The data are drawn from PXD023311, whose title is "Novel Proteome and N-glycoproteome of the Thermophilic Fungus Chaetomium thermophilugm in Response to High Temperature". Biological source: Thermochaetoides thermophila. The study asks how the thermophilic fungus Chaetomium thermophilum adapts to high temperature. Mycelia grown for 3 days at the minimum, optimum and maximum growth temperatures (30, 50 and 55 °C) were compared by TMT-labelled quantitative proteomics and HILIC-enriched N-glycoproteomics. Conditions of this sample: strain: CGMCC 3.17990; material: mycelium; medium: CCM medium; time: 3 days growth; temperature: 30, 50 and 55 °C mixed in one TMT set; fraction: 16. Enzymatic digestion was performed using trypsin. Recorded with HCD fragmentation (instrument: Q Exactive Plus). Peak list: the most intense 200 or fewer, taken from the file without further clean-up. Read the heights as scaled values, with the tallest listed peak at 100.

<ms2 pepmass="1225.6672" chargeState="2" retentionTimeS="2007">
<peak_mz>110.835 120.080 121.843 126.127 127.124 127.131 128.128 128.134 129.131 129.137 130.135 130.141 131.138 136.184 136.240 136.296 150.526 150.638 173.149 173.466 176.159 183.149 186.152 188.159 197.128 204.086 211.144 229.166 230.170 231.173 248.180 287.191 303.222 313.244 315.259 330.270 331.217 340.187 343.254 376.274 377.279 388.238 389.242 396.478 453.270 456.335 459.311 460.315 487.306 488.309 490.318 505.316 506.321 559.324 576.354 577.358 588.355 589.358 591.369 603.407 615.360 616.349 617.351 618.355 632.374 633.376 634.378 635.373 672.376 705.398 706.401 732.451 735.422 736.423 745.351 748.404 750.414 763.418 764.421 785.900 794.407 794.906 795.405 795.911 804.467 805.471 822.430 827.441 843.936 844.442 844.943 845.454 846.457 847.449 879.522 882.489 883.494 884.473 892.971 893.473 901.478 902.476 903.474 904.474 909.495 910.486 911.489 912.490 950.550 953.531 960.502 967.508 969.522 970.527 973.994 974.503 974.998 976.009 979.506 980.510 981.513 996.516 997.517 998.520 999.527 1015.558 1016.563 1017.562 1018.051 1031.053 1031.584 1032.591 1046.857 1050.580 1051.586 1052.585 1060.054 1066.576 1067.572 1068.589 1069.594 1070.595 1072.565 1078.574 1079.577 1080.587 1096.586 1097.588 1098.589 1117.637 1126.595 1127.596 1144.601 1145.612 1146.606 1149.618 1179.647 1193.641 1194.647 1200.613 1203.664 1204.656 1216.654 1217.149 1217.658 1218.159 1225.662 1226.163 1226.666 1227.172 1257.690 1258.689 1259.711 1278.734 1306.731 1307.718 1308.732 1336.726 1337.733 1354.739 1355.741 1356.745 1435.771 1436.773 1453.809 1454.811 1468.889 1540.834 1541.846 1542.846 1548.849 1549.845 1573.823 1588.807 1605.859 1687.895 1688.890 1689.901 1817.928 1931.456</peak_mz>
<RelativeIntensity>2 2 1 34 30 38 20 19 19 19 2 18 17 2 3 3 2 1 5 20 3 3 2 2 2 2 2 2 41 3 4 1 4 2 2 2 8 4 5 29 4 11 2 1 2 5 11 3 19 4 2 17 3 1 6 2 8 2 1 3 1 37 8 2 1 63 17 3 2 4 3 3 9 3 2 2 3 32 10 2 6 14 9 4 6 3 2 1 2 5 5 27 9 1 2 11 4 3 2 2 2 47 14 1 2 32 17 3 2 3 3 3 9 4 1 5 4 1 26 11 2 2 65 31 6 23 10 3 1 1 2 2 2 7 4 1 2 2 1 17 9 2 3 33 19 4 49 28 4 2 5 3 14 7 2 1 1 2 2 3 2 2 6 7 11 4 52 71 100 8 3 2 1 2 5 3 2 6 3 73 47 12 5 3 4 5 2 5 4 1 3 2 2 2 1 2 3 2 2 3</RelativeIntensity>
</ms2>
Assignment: (tmt)-TGVEFFSVPIELGPN(deam)GAEK(tmt) [99%]
Elemental formula: C107[13C]8H178N22[15N]2O34
Monoisotopic mass: 2449.3146 Da
Error: +2.1 ppm
Explained intensity: 87%
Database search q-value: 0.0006
Protein: Malate dehydrogenase (CTHT_0070260, G0SHJ7)
Position in protein: 272-290
Species: Chaetomium thermophilum
Observed mass: 2449.320 Da
Residues the ladder does not order: none
Fragment assignments:
120.08	F immonium
126.13	reporter ion
127.12	reporter ion
127.13	reporter ion
128.13	reporter ion
128.13	reporter ion
129.13	reporter ion
129.14	reporter ion
130.14	reporter ion
130.14	reporter ion
131.14	reporter ion
183.15	internal-PI-28
197.13	internal-VP
211.14	internal-PI
230.17	cleaved tag
231.17	cleaved tag isotope
303.22	a1
331.22	b1
340.19	internal-PIE
376.27	y1
377.28	y1 isotope
388.24	b2
389.24	b2 isotope
453.27	internal-PIEL
459.31	a3
460.32	a3 isotope
487.31	b3
488.31	b3 isotope
505.32	y2
506.32	y2 isotope
559.32	y3-17
576.35	y3
577.36	y3 isotope
588.36	a4
589.36	a4 isotope
615.36	y4-18
616.35	b4
617.35	b4 isotope
618.36	b4 2nd isotope
633.38	y4
634.38	y4 isotope
735.42	a5
736.42	a5 isotope
748.40	y5
763.42	b5
764.42	b5 isotope
827.44	y6-18
845.45	y6
846.46	y6 isotope
882.49	a6
883.49	a6 isotope
884.47	y7-18
902.48	y7
903.47	y7 isotope
904.47	y7 2nd isotope
910.49	b6
911.49	b6 isotope
912.49	b6 2nd isotope
969.52	a7
970.53	a7 isotope
973.99	y16-17^2+
979.51	b7-18
980.51	b7-18 isotope
981.51	b7-18 2nd isotope
997.52	b7
998.52	b7 isotope
999.53	b7 2nd isotope
1015.56	y8
1016.56	y8 isotope
1017.56	y8 2nd isotope
1068.59	a8
1069.59	a8 isotope
1070.60	a8 2nd isotope
1078.57	b8-18
1079.58	b8-18 isotope
1080.59	b8-18 2nd isotope
1096.59	b8
1097.59	b8 isotope
1098.59	b8 2nd isotope
1126.60	y9-18
1127.60	y9-18 isotope
1144.60	y9
1145.61	y9 isotope
1146.61	y9 2nd isotope
1193.64	b9
1194.65	b9 isotope
1216.65	precursor-18^2+
1217.15	precursor-18^2+ isotope
1217.66	precursor-18^2+ 2nd isotope
1218.16	precursor-18^2+ 3rd isotope
1225.66	precursor^2+
1226.16	precursor^2+ isotope
1226.67	precursor^2+ 2nd isotope
1227.17	precursor^2+ 3rd isotope
1257.69	y10
1258.69	y10 isotope
1278.73	a10
1306.73	b10
1336.73	y11-18
1337.73	y11-18 isotope
1354.74	y11
1355.74	y11 isotope
1356.75	y11 2nd isotope
1435.77	b11
1436.77	b11 isotope
1453.81	y12
1454.81	y12 isotope
1540.83	y13
1541.85	y13 isotope
1542.85	y13 2nd isotope
1548.85	b12
1549.85	b12 isotope
1605.86	b13
1687.90	y14
1688.89	y14 isotope
1689.90	y14 2nd isotope